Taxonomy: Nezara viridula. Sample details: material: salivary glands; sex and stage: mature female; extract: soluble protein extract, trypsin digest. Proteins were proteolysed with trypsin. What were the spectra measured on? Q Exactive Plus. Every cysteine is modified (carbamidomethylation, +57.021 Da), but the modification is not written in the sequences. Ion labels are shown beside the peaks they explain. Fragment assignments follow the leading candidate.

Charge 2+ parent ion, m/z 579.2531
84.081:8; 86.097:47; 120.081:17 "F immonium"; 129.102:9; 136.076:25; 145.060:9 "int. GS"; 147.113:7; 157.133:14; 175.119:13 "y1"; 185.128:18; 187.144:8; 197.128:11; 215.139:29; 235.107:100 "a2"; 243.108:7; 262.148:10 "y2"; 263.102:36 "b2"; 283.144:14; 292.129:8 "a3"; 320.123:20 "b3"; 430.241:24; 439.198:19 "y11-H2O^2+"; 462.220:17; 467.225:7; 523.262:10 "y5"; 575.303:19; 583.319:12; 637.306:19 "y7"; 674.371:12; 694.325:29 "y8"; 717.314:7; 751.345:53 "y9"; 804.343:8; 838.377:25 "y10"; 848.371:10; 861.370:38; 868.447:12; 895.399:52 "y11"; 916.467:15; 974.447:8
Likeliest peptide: DFGSGGGGGGFSR (high)
Monoisotopic mass: 1156.4897 Da
Mass error: +1.6 ppm
Organism: Nezara viridula
Observed mass: 1156.492 Da